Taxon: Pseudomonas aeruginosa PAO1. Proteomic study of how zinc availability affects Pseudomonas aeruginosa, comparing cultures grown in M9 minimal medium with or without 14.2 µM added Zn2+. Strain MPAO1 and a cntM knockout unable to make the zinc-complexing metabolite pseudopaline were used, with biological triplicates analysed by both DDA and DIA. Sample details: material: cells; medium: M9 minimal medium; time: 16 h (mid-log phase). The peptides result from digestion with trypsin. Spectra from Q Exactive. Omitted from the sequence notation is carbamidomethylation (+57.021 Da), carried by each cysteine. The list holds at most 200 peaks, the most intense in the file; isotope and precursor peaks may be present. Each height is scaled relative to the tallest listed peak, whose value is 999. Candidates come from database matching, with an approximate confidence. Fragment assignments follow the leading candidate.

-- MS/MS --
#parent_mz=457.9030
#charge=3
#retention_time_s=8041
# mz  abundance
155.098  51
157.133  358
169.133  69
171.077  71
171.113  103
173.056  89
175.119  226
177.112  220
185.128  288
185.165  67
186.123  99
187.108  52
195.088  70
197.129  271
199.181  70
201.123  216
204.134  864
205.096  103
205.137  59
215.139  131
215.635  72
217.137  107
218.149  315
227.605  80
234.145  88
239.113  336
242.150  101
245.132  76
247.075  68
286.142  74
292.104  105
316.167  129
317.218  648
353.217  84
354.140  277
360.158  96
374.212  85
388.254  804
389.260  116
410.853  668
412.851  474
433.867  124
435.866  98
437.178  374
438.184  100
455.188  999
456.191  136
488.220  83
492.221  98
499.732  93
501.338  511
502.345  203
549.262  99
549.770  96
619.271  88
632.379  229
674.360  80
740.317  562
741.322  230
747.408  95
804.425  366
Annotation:
157.133,LA-CO internal
171.113,LG internal
173.056,GD internal
185.128,LA internal
186.123,y2-H2O
187.108,y2-NH3
197.129,TL-H2O internal
204.134,y2
205.137,y2 13C
215.139,TL internal
217.137,ML-CO internal
239.113,b2
242.150,ALG internal
245.132,ML internal
247.075,DM internal
286.142,LGD internal
316.167,MLA internal
317.218,y3
354.140,b3
360.158,DML internal
388.254,y4
389.260,y4 13C
437.178,b4-H2O
438.184,b4-H2O 13C
455.188,b4
456.191,b4 13C
501.338,y5
502.345,y5 13C
632.379,y6
740.317,b7
741.322,b7 13C
747.408,y7
804.425,y8
Rank 1: HTDTLGDMLALGK (confidence 99%)
PTMs: none
Chemical formula: C58H98N16O20S
Error: +0.6 ppm
Share of listed intensity explained: 69%
Backbone bonds with an ion: 10 of 12
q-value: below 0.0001
Protein: Phosphate transporter (PA4292, Q9HWA8)
Protein positions: 273-285
Species: Pseudomonas aeruginosa
Neutral mass: 1370.687 Da
Residues whose order the peaks leave open: H1-T2, G12-K13